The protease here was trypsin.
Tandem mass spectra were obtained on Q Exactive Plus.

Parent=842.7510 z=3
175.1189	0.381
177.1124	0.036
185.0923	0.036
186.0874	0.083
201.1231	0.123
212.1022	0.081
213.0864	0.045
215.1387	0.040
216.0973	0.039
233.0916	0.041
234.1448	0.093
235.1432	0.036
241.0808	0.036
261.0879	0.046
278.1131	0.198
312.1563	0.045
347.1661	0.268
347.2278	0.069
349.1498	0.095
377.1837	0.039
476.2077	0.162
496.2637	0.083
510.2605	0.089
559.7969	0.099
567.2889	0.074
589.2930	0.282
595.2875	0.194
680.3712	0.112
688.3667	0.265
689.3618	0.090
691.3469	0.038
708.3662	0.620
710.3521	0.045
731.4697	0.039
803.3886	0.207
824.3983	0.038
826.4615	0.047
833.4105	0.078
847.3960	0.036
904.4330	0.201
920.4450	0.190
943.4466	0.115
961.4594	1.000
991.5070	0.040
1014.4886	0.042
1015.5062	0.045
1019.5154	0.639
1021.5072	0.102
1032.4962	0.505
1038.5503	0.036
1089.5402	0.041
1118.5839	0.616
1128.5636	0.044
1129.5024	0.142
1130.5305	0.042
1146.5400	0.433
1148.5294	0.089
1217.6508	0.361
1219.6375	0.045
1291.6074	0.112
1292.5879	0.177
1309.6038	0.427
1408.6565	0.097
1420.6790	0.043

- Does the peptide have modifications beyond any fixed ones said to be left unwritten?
  No reportable modification.

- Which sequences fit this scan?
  {"SLQEHLPDVVVYNAGTDVLEGDR": "99%"}

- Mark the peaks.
  175.1189 [y1], 185.0923 [int. PD-CO], 186.0874 [int. NA], 201.1231 [b2], 213.0864 [int. PD], 278.1131 [int. YN], 312.1563 [b3-NH3], 347.1661 [y3], 349.1498 [int. YNA], 377.1837 [int. VYN], 476.2077 [y4], 510.2605 [b9 2+], 559.7969 [b10 2+], 567.2889 [a5], 589.2930 [y5], 595.2875 [b5], 680.3712 [a6], 688.3667 [y6], 691.3469 [b6-NH3], 708.3662 [b6], 803.3886 [y7], 904.4330 [y8], 920.4450 [b8], 943.4466 [y9-H2O], 961.4594 [y9], 1014.4886 [y10-H2O], 1019.5154 [b9], 1032.4962 [y10], 1118.5839 [b10], 1129.5024 [y11-NH3], 1146.5400 [y11], 1217.6508 [b11], 1309.6038 [y12], 1408.6565 [y13]

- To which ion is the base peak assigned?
  What appears at m/z 961.4594 is y9, namely the last 9 residues (GTDVLEGDR), charge 1+.